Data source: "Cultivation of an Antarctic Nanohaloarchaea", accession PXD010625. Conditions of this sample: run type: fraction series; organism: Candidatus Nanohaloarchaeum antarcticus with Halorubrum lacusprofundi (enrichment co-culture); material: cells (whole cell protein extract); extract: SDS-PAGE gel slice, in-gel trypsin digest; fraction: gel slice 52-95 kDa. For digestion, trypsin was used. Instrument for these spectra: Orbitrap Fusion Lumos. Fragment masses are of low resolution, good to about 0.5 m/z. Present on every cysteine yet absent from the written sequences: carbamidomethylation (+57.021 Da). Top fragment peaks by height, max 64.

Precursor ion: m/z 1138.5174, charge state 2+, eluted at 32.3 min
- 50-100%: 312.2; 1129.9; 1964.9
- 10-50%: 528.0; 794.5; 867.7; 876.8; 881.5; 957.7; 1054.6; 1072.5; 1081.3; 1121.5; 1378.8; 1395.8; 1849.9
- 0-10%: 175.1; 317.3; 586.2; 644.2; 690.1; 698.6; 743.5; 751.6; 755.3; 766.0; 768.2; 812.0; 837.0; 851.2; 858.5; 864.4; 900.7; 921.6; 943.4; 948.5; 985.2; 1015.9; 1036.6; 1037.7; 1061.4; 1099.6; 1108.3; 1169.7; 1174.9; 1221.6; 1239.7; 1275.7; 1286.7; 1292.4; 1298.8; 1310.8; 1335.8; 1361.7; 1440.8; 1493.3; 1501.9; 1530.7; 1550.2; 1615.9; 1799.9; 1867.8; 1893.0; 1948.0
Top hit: DMYDENLPEDTVSAIRDHR
Probability: 0.99
PTMs: none; Formula: C94H146N28O36S; Precursor mass error: +1.2 ppm; Matched intensity: 68%; Cleavages seen: 11 of 18; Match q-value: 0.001; Observed mass: 2275.020 Da
Assigned peaks:
| m/z | ion |
|---|---|
| 175.1 | y1 |
| 312.2 | y2 |
| 1054.6 | y9 |
| 528.0 | y9²⁺ |
| 1169.7 | y10 |
| 1298.8 | y11 |
| 1395.8 | y12 |
| 698.6 | y12²⁺ |
| 812.0 | y14²⁺ |
| 876.8 | y15²⁺ |
| 1081.3 | y18²⁺ |
| 768.2 | b6 |
| 881.5 | b7 |
| 1849.9 | b16 |
| 1964.9 | b17 |
| 1036.6 | y9-H2O |
| 1378.8 | y12-NH3 |
| 867.7 | y15-H2O²⁺ |
| 864.4 | b7-NH3 |
| 1948.0 | b17-NH3 |
| 1129.9 | precursor-H2O²⁺ |